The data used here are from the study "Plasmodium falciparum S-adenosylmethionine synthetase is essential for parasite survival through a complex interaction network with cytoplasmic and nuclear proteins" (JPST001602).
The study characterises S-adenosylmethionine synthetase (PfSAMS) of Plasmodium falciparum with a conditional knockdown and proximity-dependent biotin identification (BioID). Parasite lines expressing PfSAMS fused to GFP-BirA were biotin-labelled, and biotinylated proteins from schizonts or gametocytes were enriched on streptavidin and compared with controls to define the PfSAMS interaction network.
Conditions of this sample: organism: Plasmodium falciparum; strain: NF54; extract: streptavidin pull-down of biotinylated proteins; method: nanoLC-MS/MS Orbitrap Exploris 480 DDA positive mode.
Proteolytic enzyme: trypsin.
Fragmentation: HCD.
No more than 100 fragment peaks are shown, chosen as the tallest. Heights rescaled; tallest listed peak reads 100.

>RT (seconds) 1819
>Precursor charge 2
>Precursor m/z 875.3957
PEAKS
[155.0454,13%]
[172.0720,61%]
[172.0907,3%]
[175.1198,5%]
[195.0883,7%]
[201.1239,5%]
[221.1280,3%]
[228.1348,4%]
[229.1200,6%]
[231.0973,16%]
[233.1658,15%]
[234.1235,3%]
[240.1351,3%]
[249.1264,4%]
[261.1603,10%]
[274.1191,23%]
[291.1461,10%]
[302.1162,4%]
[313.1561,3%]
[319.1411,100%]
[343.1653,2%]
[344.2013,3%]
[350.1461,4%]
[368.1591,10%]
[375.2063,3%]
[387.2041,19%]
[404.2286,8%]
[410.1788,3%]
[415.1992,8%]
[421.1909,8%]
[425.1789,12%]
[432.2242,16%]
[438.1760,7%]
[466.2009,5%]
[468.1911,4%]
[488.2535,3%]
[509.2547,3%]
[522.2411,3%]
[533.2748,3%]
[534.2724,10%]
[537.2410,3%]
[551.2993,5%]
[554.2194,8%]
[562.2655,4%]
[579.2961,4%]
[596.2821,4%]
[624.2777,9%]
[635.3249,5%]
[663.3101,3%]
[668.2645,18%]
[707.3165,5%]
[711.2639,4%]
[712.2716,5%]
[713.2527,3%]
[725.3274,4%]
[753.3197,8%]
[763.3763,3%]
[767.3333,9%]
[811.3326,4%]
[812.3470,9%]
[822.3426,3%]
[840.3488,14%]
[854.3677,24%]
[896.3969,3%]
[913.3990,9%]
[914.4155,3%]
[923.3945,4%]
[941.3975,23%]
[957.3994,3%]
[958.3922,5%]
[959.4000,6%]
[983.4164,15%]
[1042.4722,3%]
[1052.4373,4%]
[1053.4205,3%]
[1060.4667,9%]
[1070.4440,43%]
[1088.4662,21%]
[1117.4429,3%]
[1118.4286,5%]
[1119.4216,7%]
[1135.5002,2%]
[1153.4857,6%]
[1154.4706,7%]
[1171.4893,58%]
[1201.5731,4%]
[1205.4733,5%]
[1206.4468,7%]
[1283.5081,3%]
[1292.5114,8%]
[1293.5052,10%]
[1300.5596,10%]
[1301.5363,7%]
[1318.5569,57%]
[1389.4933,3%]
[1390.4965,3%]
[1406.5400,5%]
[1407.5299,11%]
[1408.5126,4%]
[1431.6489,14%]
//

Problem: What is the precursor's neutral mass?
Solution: Applying (m/z − 1.00728) × 2 yields 1748.777 Da.

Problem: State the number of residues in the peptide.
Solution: A total of 16 residues.

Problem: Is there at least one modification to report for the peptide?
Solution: No, none.

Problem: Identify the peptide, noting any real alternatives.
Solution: GNFLFTSESVNEGHPD
Match probability: 0.99

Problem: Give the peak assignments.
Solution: 231.10 y2 +PD, 368.16 y3 +H, 425.18 y4 +G, 554.22 y5 +E, 668.26 y6 +N, 767.33 y7 +V, 854.37 y8 +S, 983.42 y9 +E, 1070.44 y10 +S, 1171.49 y11 +T, 1318.56 y12 +F, 1431.65 y13 +L, 172.07 b2 +GN, 319.14 b3 +F, 432.22 b4 +L, 579.30 b5 +F, 350.15 y3-18, 1052.44 y10-18, 1053.42 y10-17, 1153.49 y11-18, 1154.47 y11-17, 1300.56 y12-18, 1301.54 y12-17, 707.32 y13-18^2, 155.05 b2-17, 302.12 b3-17, 415.20 b4-17, 562.27 b5-17, 663.31 b6-17, 291.15 a3, 404.23 a4, 551.30 a5, 195.09 int GH, 221.13 int FT-28, 233.17 int FL-28, 249.13 int FT, 261.16 int FL, 375.21 int NFL, 438.18 int NEGH